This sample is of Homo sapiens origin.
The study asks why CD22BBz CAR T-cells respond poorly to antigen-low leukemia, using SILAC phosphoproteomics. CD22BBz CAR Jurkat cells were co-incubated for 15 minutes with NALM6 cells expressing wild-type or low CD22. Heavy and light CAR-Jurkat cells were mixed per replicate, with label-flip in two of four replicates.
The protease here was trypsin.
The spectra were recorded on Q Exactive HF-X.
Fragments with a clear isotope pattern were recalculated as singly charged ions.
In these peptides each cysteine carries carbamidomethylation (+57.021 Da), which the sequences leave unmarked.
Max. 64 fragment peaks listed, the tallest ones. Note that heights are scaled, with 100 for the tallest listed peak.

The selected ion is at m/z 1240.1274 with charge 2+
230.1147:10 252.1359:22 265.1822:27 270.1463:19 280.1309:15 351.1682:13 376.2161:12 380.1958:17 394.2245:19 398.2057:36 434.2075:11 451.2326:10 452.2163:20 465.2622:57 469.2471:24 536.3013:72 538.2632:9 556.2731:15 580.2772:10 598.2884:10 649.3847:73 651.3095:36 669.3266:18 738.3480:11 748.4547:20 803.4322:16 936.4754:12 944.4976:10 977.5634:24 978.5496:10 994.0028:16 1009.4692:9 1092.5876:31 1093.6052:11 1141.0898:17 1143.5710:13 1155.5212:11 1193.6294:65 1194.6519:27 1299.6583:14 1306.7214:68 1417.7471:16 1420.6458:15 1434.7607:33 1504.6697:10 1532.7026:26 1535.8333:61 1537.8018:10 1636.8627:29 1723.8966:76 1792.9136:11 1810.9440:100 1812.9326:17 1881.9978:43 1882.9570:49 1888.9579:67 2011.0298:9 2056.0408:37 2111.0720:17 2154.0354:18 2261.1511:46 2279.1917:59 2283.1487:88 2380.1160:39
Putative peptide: EAPATQASSTTQLTDTQVLAAENK[Label:2H(4)] (confidence 0.99)
Modified residues: a SILAC label on K24; Elemental formula: C102H167[2H]4N29O42; Calculated monoisotopic mass: 2478.2387 Da; Intensity explained: 65%; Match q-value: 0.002; Taxon: Homo sapiens; Stretches of unproven order: E1-A2, P3-A4, T5-Q6, T16-Q17, N23-K24
Labelled peaks: 265.1822 y2; 394.2245 y3; 465.2622 y4; 536.3013 y5; 649.3847 y6; 748.4547 y7; 977.5634 y9; 1092.5876 y10; 1193.6294 y11; 1306.7214 y12; 1434.7607 y13; 1535.8333 y14; 1636.8627 y15; 1723.8966 y16; 1810.9440 y17; 1881.9978 y18; 2111.0720 y20; 2279.1917 y22; 598.2884 b6; 669.3266 b7; 376.2161 y3-H2O; 1417.7471 y13-NH3; 1792.9136 y17-H2O; 2261.1511 y22-H2O; 280.1309 b3-H2O; 351.1682 b4-H2O; 452.2163 b5-H2O; 580.2772 b6-H2O; 651.3095 b7-H2O; 738.3480 b8-H2O; 1155.5212 b12-H2O; 270.1463 a3; 230.1147 int TQ; 398.2057 int PATQ; 556.2731 int PATQAS